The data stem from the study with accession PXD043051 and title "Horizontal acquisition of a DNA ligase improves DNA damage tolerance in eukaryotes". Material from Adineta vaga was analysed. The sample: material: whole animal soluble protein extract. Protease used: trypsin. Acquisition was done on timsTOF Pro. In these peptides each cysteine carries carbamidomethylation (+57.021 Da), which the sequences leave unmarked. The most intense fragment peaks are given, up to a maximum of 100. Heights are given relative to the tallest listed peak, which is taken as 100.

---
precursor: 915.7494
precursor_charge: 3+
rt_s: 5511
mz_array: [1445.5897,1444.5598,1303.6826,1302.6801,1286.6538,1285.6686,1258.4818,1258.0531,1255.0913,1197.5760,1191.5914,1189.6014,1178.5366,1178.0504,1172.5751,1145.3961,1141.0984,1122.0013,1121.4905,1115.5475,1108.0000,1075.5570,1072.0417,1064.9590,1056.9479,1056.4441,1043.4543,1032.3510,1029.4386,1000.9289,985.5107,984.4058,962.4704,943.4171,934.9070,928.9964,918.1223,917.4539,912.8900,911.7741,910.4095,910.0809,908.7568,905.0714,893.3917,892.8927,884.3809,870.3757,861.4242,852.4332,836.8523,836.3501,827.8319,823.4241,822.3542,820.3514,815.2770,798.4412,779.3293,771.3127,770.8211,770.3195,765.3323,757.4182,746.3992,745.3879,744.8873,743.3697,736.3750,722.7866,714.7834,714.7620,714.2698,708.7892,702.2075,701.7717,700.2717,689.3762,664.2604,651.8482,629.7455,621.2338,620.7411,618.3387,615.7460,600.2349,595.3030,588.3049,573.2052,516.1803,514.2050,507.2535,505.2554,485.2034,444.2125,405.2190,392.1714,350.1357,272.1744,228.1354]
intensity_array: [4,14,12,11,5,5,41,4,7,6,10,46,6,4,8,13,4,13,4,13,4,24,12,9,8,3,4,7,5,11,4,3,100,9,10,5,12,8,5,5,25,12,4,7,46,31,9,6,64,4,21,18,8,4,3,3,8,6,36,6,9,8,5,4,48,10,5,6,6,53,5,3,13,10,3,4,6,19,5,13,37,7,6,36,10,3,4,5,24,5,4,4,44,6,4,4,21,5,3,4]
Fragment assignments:
mz,ion
962.4704,y9
861.4242,y8
746.3992,y7
1189.6014,y11
505.2554,y4
618.3387,y5
910.4095,precursor-NH3^3 iso1
1075.5570,y10
392.1714,y3
689.3762,y6
651.8482,y12^2
1303.6826,y12 iso1
910.0809,precursor-NH3^3
1302.6801,y12
770.8211,b12-NH3^2 iso1
1172.5751,y11-NH3
770.3195,b12-NH3^2
620.7411,b10-NH3^2
736.3750,y13-NH3^2
1285.6686,y12-NH3
744.8873,y13^2
595.3030,y11^2
444.2125,int. LTDN
First choice: CQHCDLTDNLWLNLTDGAILCGR
Reliability: 90%
Modified residues: only the fixed ones
Formula: C114H181N35O38S3
Matched intensity: 42%
Cleavages seen: 11 of 22
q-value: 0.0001